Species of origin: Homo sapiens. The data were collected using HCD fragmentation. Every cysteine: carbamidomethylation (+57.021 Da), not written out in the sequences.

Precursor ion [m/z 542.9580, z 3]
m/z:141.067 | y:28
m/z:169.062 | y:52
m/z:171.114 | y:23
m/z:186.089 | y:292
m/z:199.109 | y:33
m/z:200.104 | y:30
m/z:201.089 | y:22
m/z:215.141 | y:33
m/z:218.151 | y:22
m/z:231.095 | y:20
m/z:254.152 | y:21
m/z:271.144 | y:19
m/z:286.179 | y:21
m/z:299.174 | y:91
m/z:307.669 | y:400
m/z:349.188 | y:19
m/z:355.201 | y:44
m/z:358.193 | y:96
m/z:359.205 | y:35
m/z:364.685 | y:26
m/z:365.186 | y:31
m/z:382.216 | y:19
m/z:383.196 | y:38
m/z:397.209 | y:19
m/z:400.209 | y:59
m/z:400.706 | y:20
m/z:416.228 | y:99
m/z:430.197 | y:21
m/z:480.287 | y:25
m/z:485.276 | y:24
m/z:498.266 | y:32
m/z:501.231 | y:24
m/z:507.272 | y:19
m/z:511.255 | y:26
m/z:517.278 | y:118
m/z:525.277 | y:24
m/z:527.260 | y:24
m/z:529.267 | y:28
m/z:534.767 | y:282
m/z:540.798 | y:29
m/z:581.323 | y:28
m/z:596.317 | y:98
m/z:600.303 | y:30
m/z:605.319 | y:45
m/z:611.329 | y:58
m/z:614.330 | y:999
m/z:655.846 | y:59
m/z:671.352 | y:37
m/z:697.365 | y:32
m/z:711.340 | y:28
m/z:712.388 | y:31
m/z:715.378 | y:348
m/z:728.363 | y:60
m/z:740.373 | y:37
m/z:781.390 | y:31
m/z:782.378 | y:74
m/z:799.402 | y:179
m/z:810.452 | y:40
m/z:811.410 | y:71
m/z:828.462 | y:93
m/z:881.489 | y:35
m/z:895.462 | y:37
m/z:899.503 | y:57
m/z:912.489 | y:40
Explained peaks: 169.062 -> b2-NH3; 171.114 -> internal TP-CO; 186.089 -> b2; 199.109 -> internal TP; 200.104 -> y4-NH3++; 201.089 -> internal EA; 215.141 -> internal LT; 271.144 -> internal AQA; 286.179 -> internal ALT; 299.174 -> b3; 307.669 -> y6++; 349.188 -> y7-H2O++; 358.193 -> y7++; 359.205 -> y3; 382.216 -> b4-H2O; 383.196 -> b4-NH3; 416.228 -> y4; 430.197 -> internal TEAQ; 511.255 -> b5-H2O; 517.278 -> y5; 529.267 -> b5; 540.798 -> y11-H2O++; 596.317 -> y6-H2O; 600.303 -> b6; 605.319 -> y12-H2O++; 614.330 -> y6; 655.846 -> y13-H2O++; 697.365 -> y7-H2O; 711.340 -> b7-NH3; 712.388 -> y14-H2O++; 715.378 -> y7; 728.363 -> b7; 781.390 -> b8-H2O; 782.378 -> b8-NH3; 799.402 -> b8; 810.452 -> y8-H2O; 828.462 -> y8; 881.489 -> y9-H2O; 895.462 -> b9-NH3; 899.503 -> y9; 912.489 -> b9
Suggested sequence: ANLTEAQALTPTGPSR (0.99)
Calculated mass: 1625.8373 Da
Precursor error: +9.1 ppm
Intensity explained: 80%
Protein: G-patch domain and KOW motifs-containing protein (GPKOW, Q92917)
Neutral mass: 1625.852 Da